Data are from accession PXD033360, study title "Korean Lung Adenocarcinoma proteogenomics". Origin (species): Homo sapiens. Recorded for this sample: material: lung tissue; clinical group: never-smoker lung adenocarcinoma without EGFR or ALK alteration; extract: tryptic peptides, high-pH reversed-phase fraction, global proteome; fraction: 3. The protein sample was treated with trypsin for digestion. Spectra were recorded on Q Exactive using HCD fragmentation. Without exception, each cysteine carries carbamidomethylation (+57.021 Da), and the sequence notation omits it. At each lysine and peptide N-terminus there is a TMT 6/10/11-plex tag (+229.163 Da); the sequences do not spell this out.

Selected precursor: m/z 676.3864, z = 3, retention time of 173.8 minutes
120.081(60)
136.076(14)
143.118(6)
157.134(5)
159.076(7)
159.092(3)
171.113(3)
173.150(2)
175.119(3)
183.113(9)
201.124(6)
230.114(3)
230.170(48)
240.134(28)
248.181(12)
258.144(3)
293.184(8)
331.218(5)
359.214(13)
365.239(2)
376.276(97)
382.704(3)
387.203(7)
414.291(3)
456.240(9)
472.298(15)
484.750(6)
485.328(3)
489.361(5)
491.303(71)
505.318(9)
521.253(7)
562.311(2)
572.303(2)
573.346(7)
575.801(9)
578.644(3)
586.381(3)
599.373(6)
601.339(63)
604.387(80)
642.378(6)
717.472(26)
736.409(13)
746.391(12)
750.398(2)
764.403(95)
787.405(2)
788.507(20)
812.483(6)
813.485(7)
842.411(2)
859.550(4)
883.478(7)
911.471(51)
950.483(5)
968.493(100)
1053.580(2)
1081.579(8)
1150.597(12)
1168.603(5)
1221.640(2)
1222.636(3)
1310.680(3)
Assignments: 376.28 [y(1)]; 491.30 [y(2)]; 604.39 [y(3)]; 717.47 [y(4)]; 788.51 [y(5)]; 859.55 [y(6)]; 359.21 [b(1)]; 472.30 [b(2)]; 601.34 [b(3)]; 764.40 [b(4)]; 911.47 [b(5)]; 968.49 [b(6)]; 1081.58 [b(7)]; 1168.60 [b(8)]; 1310.68 [b(10)]; 586.38 [y(3)-H2O]; 746.39 [b(4)-H2O]; 950.48 [b(6)-H2O]; 1150.60 [b(8)-H2O]; 1221.64 [b(9)-H2O]; 331.22 [a(1)]; 573.35 [a(3)]; 736.41 [a(4)]; 883.48 [a(5)]; 1053.58 [a(7)]; 143.12 [internal GL-CO]; 159.08 [internal SA]; 171.11 [internal GL]; 183.11 [internal LS-H2O]; 201.12 [internal LS]; 230.11 [internal SAA]; 240.13 [internal GLS-H2O]; 258.14 [internal GLS]; 120.08 [F immonium]; 136.08 [Y immonium]; 230.17 [tag ion]; 1222.64 [b(9)-H2O isotope]
Top candidate: ELEYFGLSAAILDK [firm]
Formula: C89[13C]8H153N17[15N]2O27
Theoretical neutral mass: 2026.1392 Da
Error: -0.9 ppm
Bond coverage: 13 of 13
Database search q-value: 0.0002
Species: Homo sapiens
Observed mass: 2026.137 Da
Order taken from the database: none